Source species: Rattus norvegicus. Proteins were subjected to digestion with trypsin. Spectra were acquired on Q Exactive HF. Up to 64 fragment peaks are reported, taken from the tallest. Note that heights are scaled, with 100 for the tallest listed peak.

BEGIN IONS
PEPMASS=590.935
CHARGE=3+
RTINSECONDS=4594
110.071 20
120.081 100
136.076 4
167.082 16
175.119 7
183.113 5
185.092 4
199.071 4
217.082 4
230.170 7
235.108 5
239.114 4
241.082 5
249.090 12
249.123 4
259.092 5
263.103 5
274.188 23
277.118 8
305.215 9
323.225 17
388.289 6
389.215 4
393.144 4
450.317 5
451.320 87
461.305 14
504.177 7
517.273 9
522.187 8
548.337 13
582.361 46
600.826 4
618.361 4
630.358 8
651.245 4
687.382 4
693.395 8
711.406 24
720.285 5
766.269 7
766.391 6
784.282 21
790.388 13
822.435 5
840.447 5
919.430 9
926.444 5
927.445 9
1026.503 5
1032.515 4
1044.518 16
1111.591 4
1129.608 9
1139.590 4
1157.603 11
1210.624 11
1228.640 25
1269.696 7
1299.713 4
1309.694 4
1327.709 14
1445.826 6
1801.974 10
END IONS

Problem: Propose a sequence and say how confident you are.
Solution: M[+15.9949]TGSEFDFEEMK[+304.2071]
Confidence: firm, 99%

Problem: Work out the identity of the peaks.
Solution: 120.081 = immonium F; 185.092 = b2-64; 199.071 = internal SE-18; 217.082 = internal SE; 235.108 = internal FD-28; 241.082 = internal EE-18; 249.090 = b2; 249.123 = internal EF-28; 259.092 = internal EE; 263.103 = internal FD; 277.118 = internal EF; 305.215 = tag ion; 393.144 = b4; 451.320 = y1; 504.177 = b5-18; 522.187 = b5; 582.361 = y2; 651.245 = b6-18; 693.395 = y3-18; 711.406 = y3; 720.285 = b7-64; 766.269 = b7-18; 784.282 = b7; 822.435 = y4-18; 840.447 = y4

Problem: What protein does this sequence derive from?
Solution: Rab GDP dissociation inhibitor beta (Gdi2, P50399), residues 424 to 435.

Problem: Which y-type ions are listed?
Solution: y1, y2, y3 and y4.

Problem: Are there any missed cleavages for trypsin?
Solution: No, none.

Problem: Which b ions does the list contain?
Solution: b2, b4, b5 and b7.